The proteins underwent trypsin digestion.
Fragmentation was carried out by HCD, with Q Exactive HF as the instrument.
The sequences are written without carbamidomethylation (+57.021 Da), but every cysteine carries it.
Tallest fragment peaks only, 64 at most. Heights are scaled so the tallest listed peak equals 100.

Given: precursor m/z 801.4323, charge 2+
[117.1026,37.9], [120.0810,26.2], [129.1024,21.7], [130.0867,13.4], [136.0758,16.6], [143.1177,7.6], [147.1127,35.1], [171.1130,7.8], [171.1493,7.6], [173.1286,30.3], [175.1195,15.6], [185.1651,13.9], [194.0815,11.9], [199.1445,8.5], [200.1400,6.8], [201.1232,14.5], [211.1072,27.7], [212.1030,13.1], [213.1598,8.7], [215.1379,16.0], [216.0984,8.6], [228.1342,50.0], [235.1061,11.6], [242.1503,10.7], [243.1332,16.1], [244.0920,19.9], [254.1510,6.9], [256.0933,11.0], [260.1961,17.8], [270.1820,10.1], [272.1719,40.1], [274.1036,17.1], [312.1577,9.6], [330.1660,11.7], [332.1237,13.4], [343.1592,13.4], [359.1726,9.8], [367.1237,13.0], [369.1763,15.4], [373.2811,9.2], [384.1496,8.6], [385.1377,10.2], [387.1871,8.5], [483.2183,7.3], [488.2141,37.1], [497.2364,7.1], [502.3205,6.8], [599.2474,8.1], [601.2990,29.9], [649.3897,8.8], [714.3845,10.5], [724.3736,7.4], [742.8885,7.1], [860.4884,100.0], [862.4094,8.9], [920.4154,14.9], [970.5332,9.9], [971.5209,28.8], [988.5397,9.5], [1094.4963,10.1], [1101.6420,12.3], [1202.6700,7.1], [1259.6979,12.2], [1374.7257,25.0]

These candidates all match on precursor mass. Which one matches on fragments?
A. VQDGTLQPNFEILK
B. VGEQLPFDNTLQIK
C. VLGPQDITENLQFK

Selected: A, VQDGTLQPNFEILK.

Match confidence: high
Assignments:
ion	m/z
imm. F	120.0810
y1-H2O	129.1024
y1-NH3	130.0867
y1	147.1127
a2	200.1400
b2-NH3	211.1072
internal PN	212.1030
internal TL	215.1379
internal QD-CO	216.0984
b2	228.1342
internal LQ	242.1503
internal EI	243.1332
internal QD	244.0920
internal DGT-H2O	256.0933
y2	260.1961
internal DGT	274.1036
b3	343.1592
internal PNF	359.1726
y3	373.2811
internal DGTL	387.1871
b5-H2O	483.2183
internal PNFE	488.2141
y4	502.3205
internal PNFEI	601.2990
y5	649.3897
internal PNFEIL	714.3845
y13-H2O^2	742.8885
y7	860.4884
y8-H2O	970.5332
y8-NH3	971.5209
y8	988.5397
y9	1101.6420
y10	1202.6700
y11	1259.6979
y12	1374.7257